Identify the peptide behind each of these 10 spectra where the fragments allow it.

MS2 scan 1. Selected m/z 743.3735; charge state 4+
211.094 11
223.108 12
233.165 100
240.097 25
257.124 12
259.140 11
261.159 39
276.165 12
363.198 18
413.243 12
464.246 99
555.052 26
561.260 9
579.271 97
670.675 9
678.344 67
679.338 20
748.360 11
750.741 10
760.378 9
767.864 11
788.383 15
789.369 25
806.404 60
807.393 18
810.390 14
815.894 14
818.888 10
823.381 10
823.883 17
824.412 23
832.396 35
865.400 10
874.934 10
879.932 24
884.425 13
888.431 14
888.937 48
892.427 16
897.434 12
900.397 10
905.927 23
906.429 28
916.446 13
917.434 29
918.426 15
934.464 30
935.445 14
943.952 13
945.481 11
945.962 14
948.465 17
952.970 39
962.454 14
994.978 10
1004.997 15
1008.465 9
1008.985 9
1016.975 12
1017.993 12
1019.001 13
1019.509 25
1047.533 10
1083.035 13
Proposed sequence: FLEQQNQVLQTKWELLQQVDTSTR + a potassium ion in place of a proton (+37.956 Da) (site open) (tentative)
Explained peaks: 233.17 -> a2 | 257.12 -> internal-QQ | 259.14 -> y2-NH3 | 261.16 -> b2 | 276.17 -> y2 | 363.20 -> y3 | 464.25 -> y4 | 561.26 -> y5-H2O | 579.27 -> y5 | 678.34 -> y6 | 748.36 -> y12-H2O²⁺ | 788.38 -> y7-H2O | 789.37 -> y7-NH3 | 806.40 -> y7 | 888.43 -> b7 | 897.43 -> b14-NH3²⁺ | 905.93 -> b14²⁺ | 906.43 -> b14²⁺+i | 916.45 -> y8-H2O | 917.43 -> y8-NH3 | 934.46 -> y8 | 962.45 -> b15²⁺ | 1019.00 -> b16²⁺ | 1019.51 -> b16²⁺+i | 1047.53 -> y9 | 1083.04 -> b17²⁺

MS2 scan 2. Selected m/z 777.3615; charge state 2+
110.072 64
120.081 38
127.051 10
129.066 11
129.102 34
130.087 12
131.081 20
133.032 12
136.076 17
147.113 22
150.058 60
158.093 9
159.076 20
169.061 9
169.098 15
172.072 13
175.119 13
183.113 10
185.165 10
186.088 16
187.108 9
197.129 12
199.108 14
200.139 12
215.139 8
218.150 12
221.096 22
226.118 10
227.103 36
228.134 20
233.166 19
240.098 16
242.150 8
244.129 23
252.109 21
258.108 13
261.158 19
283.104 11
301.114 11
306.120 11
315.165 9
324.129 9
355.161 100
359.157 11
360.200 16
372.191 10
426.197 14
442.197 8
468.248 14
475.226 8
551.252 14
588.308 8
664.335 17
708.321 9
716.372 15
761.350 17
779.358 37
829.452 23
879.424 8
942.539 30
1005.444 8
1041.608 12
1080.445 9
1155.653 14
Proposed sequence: DKDTTFAPEQISAM (confident)
Calculated monoisotopic mass: 1552.7079 Da
Share of listed intensity explained: 35%
Protein: Endoplasmic reticulum chaperone BIP (PF3D7_0917900, Q8I2X4)
Residues: 133-146
Species: Plasmodium falciparum
Termini: one end was not made by the enzyme
Explained peaks: 120.08 -> immonium F | 150.06 -> y1 | 221.10 -> y2 | 226.12 -> b2-H2O | 227.10 -> b2-NH3 | 244.13 -> b2 | 355.16 -> internal-PEQ | 359.16 -> b3 | 426.20 -> internal-APEQ | 442.20 -> b4-H2O | 468.25 -> internal-PEQI | 708.32 -> b6 | 761.35 -> b7-H2O | 779.36 -> b7

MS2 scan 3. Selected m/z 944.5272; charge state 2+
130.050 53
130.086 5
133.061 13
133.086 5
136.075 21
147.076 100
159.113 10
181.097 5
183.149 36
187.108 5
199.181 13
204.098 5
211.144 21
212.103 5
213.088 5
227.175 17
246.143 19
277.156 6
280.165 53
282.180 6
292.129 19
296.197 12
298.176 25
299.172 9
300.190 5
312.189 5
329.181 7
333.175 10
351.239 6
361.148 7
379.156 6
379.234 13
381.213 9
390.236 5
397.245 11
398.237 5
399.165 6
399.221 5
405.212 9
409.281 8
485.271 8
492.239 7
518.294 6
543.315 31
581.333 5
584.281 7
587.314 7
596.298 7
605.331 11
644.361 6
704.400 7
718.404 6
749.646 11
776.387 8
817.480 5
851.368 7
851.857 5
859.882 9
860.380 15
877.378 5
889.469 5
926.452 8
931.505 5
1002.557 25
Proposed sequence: LLYQSLVNAIETPISVQ (confident)
Calculated monoisotopic mass: 1887.0353 Da
Share of listed intensity explained: 72%
Protein: Pyruvate kinase (PF3D7_0626800, C6KTA4)
Residues: 378-394
Species: Plasmodium falciparum
Termini: one end was not made by the enzyme
Explained peaks: 130.05 -> y1-NH3 | 136.08 -> immonium Y | 147.08 -> y1 | 159.11 -> internal-SV-CO | 183.15 -> internal-PI-CO | 187.11 -> internal-SV | 199.18 -> a2 | 211.14 -> internal-PI | 227.18 -> b2 | 246.14 -> y2 | 277.16 -> internal-LY | 280.17 -> internal-PIS-H2O | 282.18 -> internal-SLV-H2O | 292.13 -> internal-YQ | 298.18 -> internal-PIS | 299.17 -> internal-NAI | 300.19 -> internal-SLV | 312.19 -> internal-TPI | 329.18 -> internal-QSL | 333.18 -> y3 | 390.24 -> b3 | 397.25 -> internal-PISV | 398.24 -> internal-LVNA | 399.22 -> internal-TPIS | 405.21 -> internal-LYQ | 518.29 -> b4 | 543.32 -> y5 | 587.31 -> b5-H2O | 605.33 -> b5 | 644.36 -> y6 | 718.40 -> b6 | 817.48 -> b7 | 1002.56 -> b9

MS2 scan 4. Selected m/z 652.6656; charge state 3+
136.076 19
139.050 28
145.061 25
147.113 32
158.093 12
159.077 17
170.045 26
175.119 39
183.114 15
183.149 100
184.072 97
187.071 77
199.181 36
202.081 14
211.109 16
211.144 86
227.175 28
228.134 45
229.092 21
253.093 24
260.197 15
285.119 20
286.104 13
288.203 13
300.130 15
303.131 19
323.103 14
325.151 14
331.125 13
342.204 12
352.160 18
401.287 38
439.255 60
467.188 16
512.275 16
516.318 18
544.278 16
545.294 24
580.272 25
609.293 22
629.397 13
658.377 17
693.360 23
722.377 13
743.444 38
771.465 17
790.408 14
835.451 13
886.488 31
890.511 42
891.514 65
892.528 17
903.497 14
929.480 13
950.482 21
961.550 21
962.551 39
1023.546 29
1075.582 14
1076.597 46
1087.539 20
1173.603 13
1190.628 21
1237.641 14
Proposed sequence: GSGEPLIDVHDLISDM[Oxidation]IK isolated at M+1 (confident)
Calculated monoisotopic mass: 1953.9717 Da
Share of listed intensity explained: 27%
Explained peaks: 145.06 -> b2 | 147.11 -> y1 | 184.07 -> b3-H2O | 202.08 -> b3 | 260.20 -> y2 | 303.13 -> a4 | 331.13 -> b4 | 512.28 -> y9-CH4SO²⁺ | 544.28 -> y9²⁺ | 545.29 -> y5-CH4SO | 609.29 -> y5 | 658.38 -> y6-CH4SO | 722.38 -> y6 | 771.47 -> y7-CH4SO | 835.45 -> y7 | 886.49 -> y8-CH4SO | 950.48 -> y8 | 1023.55 -> y9-CH4SO | 1087.54 -> y9 | 1237.64 -> y11-CH4SO

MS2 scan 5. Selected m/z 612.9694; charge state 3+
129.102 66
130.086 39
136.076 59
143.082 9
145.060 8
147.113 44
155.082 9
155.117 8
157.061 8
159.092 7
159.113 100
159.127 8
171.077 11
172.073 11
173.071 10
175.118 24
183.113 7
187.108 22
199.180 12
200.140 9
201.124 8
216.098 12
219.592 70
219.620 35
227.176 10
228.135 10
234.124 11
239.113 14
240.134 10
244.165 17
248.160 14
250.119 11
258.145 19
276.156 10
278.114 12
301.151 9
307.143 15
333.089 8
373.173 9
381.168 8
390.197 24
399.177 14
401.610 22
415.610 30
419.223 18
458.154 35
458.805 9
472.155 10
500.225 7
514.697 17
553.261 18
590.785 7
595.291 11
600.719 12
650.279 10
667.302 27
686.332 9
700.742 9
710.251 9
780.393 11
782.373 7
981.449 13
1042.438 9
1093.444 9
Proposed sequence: SVNFHTSLGNINYNEK (confident)
Calculated monoisotopic mass: 1835.8802 Da
Share of listed intensity explained: 44%
Protein: AP-3 complex subunit mu, putative (PF3D7_1440700, Q8IL63)
Residues: 613-628
Species: Plasmodium falciparum
Explained peaks: 129.10 -> y1-H2O | 130.09 -> y1-NH3 | 136.08 -> immonium Y | 147.11 -> y1 | 159.11 -> a2 | 187.11 -> b2 | 258.15 -> y2-H2O | 276.16 -> y2 | 301.15 -> b3 | 373.17 -> y3-NH3 | 390.20 -> y3 | 399.18 -> internal-NFH | 500.23 -> internal-NFHT | 553.26 -> y4 | 650.28 -> y5-NH3 | 667.30 -> y5 | 686.33 -> b6 | 780.39 -> y6

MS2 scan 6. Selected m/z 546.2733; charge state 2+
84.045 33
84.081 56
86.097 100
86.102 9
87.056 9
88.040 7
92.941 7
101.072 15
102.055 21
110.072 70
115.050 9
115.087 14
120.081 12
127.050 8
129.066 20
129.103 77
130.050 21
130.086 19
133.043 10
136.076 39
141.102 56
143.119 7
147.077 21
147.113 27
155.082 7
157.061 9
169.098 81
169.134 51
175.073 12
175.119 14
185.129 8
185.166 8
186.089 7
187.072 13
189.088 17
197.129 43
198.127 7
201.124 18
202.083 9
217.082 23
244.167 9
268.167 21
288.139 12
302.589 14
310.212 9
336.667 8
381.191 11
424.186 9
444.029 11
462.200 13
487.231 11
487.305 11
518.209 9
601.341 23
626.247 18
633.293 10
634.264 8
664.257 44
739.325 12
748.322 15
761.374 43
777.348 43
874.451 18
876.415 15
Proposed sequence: TDLC[Carbamidomethyl]NSRPK isolated at M+1 (confident)
Calculated monoisotopic mass: 1089.5237 Da
Share of listed intensity explained: 34%
Protein: Signal recognition particle receptor subunit beta (PF3D7_1246800, Q8I4W4)
Residues: 180-188
Species: Plasmodium falciparum
Explained peaks: 84.08 -> immonium K-NH3 | 86.10 -> immonium L/I | 87.06 -> immonium N | 88.04 -> immonium D | 129.10 -> y1-H2O | 130.09 -> y1-NH3 | 133.04 -> immonium C(cam) | 147.11 -> y1 | 189.09 -> a2 | 217.08 -> b2 | 244.17 -> y2 | 381.19 -> y6²⁺ | 424.19 -> b7²⁺ | 487.31 -> y4 | 601.34 -> y5 | 761.37 -> y6 | 874.45 -> y7

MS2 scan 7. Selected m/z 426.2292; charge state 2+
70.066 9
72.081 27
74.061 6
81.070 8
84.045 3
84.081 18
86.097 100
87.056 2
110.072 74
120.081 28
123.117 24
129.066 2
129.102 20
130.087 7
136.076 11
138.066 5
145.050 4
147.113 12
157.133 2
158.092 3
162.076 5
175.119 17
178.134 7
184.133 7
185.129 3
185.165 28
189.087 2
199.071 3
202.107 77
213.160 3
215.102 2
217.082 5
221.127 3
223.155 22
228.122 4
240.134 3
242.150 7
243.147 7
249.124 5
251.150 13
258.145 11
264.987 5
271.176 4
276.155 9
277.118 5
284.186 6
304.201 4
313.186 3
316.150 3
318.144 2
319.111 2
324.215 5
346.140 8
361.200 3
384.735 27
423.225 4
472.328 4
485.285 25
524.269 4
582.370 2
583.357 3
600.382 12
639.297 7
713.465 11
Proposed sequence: LVDTFEK (leaning)
Explained peaks: 72.08 -> immonium V | 74.06 -> immonium T | 84.05 -> immonium E-H2O | 84.08 -> immonium K-NH3 | 86.10 -> immonium L/I | 120.08 -> immonium F | 129.10 -> y1-H2O | 130.09 -> y1-NH3 | 147.11 -> y1 | 185.17 -> a2 | 213.16 -> b2 | 258.15 -> y2-H2O | 276.16 -> y2 | 316.15 -> internal-VDT | 423.23 -> y3 | 524.27 -> y4 | 639.30 -> y5

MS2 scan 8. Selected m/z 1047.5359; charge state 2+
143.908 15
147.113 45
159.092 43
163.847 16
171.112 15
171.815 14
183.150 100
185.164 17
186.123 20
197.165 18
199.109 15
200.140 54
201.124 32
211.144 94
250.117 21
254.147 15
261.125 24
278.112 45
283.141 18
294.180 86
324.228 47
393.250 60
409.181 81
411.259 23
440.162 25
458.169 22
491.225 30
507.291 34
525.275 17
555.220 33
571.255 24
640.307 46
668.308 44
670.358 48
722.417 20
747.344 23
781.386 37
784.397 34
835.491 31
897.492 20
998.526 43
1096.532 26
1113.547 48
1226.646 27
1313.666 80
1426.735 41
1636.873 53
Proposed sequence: C[Pyro-carbamidomethyl]DAKPIISIDTINYNVFK (leaning)
Explained peaks: 147.11 -> y1 | 183.15 -> internal-PI-CO | 200.14 -> internal-AK | 201.12 -> internal-IS | 211.14 -> internal-PI | 250.12 -> internal-NY-CO | 278.11 -> internal-NY | 294.18 -> y2 | 324.23 -> internal-PII | 393.25 -> y3 | 411.26 -> internal-PIIS | 440.16 -> b4-H2O | 458.17 -> b4 | 491.23 -> internal-NYNV | 507.29 -> y4 | 555.22 -> b5 | 640.31 -> a6 | 668.31 -> b6 | 670.36 -> y5 | 781.39 -> b7 | 784.40 -> y6 | 897.49 -> y7 | 998.53 -> y8 | 1096.53 -> b10 | 1113.55 -> y9 | 1226.65 -> y10 | 1313.67 -> y11 | 1426.74 -> y12 | 1636.87 -> y14

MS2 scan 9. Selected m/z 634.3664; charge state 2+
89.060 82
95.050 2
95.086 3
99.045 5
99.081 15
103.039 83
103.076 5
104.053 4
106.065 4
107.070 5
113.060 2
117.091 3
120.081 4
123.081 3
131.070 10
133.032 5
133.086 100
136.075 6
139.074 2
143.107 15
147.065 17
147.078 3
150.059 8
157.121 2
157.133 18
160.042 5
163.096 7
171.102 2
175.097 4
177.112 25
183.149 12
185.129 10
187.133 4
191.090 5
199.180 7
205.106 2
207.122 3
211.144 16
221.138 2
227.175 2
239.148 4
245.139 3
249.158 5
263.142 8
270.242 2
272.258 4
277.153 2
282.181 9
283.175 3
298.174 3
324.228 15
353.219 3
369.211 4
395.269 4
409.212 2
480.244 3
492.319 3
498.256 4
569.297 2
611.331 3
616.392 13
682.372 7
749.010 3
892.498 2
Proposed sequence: AIESPLAPILIM (leaning)
Explained peaks: 104.05 -> immonium M | 150.06 -> y1 | 157.13 -> a2 | 185.13 -> b2 | 263.14 -> y2 | 480.24 -> b5-H2O | 498.26 -> b5 | 611.33 -> b6 | 682.37 -> b7

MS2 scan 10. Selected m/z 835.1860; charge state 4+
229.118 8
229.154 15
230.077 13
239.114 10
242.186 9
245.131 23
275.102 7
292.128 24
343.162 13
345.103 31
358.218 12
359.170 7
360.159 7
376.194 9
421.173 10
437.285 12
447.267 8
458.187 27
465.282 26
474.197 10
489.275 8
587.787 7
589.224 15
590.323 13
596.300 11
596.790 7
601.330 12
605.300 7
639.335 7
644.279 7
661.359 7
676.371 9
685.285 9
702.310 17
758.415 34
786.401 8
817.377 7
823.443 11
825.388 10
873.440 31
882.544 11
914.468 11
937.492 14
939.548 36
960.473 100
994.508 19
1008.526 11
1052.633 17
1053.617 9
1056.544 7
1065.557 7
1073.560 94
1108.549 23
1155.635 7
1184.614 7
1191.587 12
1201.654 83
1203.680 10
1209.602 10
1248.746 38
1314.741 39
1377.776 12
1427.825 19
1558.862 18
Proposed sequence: IITHPNFNGNTLDNDIMLIKLSS[Formyl]PATLNSR (fairly confident)
Calculated monoisotopic mass: 3336.7136 Da
Share of listed intensity explained: 74%
Protein: Trypsin (P00761)
Residues: 78-107
Species: Sus scrofa
Explained peaks: 229.12 -> internal-LD | 230.08 -> internal-DN | 239.11 -> internal-TH | 242.19 -> internal-IK | 245.13 -> internal-IM | 343.16 -> internal-LDN | 345.10 -> internal-DND | 358.22 -> internal-IML | 359.17 -> y3-NH3 | 360.16 -> internal-DIM | 376.19 -> y3 | 437.29 -> a4 | 447.27 -> b4-H2O | 458.19 -> internal-LDND | 465.28 -> b4 | 489.28 -> y4 | 590.32 -> y5 | 596.30 -> b11-H2O²⁺ | 596.79 -> b11-NH3²⁺ | 601.33 -> y11²⁺ | 605.30 -> b11²⁺ | 644.28 -> internal-PNFNGN | 661.36 -> y6 | 676.37 -> b6 | 758.42 -> y7 | 823.44 -> b7 | 825.39 -> b15-NH3²⁺ | 873.44 -> y8 | 937.49 -> b8 | 960.47 -> y9 | 994.51 -> b9 | 1008.53 -> y18²⁺ | 1056.54 -> y10-NH3 | 1073.56 -> y10 | 1108.55 -> b10 | 1184.61 -> y11-NH3 | 1191.59 -> b11-H2O | 1201.65 -> y11 | 1209.60 -> b11 | 1314.74 -> y12 | 1427.83 -> y13 | 1558.86 -> y14

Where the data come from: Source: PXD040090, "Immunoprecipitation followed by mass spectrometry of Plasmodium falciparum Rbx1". The sample is from Plasmodium falciparum 3D7. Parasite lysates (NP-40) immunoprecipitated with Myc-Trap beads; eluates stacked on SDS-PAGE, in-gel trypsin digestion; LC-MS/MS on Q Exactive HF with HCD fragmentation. Experimental condition: genotype: episomal PfRbx1-myc expression; treatment: Myc-Trap immunoprecipitation; extract: anti-Myc immunoprecipitate eluate. The peptides come from proteins digested with trypsin. How were the spectra acquired? On Q Exactive HF, using HCD.